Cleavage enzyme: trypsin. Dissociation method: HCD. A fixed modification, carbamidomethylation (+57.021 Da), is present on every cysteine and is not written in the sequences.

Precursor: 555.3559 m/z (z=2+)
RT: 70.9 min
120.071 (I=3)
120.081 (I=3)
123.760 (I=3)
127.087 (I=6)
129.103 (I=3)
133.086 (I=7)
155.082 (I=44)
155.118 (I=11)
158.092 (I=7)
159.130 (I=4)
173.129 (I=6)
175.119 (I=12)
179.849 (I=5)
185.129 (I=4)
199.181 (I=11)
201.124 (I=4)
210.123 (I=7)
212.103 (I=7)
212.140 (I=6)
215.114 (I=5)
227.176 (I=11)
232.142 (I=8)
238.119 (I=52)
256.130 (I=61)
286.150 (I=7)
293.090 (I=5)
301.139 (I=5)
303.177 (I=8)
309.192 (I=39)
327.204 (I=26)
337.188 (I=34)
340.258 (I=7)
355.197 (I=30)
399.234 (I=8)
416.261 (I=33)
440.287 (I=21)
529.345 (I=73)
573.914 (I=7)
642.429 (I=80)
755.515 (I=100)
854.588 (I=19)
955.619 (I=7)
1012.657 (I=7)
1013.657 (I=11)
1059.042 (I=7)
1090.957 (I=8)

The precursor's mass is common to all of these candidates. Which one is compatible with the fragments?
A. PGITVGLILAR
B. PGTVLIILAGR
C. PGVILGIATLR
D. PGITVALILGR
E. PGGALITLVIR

Chosen: B (PGTVLIILAGR). Matches among the b and y ions: 5 for A, 13 for B, 4 for C, 6 for D and 5 for E.

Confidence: 99%
Peak assignments: 127.087 -> a2+ | 155.082 -> b2+ | 158.092 -> y1-NH3+ | 173.129 -> internal TV-CO | 175.119 -> y1+ | 185.129 -> internal LA | 199.181 -> internal LI-CO | 201.124 -> internal TV | 215.114 -> y2-NH3+ | 227.176 -> internal LI | 232.142 -> y2+ | 238.119 -> b3-H2O+ | 256.130 -> b3+ | 286.150 -> y3-NH3+ | 303.177 -> y3+ | 327.204 -> a4+ | 337.188 -> b4-H2O+ | 340.258 -> internal LII | 355.197 -> b4+ | 399.234 -> y4-NH3+ | 416.261 -> y4+ | 529.345 -> y5+ | 642.429 -> y6+ | 755.515 -> y7+ | 854.588 -> y8+ | 955.619 -> y9+ | 1012.657 -> y10+